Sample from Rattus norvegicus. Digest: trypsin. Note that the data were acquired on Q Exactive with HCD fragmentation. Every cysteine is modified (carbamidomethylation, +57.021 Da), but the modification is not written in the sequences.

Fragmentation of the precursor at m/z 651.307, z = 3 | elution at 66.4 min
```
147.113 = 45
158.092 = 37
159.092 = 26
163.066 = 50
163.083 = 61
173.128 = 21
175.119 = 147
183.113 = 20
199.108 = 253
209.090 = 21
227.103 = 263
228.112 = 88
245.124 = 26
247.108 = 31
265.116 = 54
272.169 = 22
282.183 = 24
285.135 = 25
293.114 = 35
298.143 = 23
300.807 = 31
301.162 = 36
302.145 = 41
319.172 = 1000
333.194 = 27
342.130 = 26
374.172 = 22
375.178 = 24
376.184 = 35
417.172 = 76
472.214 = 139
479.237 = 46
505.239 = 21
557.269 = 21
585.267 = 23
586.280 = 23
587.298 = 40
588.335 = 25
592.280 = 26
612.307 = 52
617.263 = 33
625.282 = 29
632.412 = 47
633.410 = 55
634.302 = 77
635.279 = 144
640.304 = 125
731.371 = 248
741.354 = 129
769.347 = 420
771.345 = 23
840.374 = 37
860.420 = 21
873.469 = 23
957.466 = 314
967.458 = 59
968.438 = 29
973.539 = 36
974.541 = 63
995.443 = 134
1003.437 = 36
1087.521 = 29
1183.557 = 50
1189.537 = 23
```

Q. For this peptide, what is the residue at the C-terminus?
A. That is lysine (K).

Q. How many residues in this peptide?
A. Peptide length = 17 residues.

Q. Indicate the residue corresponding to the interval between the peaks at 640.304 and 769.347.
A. The gap amounts to 129.043; the matching residue is glutamate (E) at residue mass 129.043.

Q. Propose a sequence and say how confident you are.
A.
#1 RGEEPAEPEPEPTEAWK (0.99)

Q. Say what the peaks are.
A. y1 147.113, immonium W 159.092, b3-H2O++ 163.083, b5++ 285.135, y2 333.194, b4 472.214, y8++ 479.237, internal-PTEAW 585.267, y10++ 592.280, a6 612.307, internal-PEPTEA 625.282, b6 640.304, y6 731.371, a7 741.354, b7 769.347, y7 860.420, y8 957.466, b9 995.443, y10 1183.557

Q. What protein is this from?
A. Protein 4.1 (Epb41, A6ISR5), residues 610 to 626.

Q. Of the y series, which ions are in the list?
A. y1, y2, y6, y7, y8 and y10.

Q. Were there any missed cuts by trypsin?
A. 1 missed: after R1.

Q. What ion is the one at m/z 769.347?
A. For m/z 769.347, the assignment is b7: the first 7 residues (RGEEPAE), charge 1+.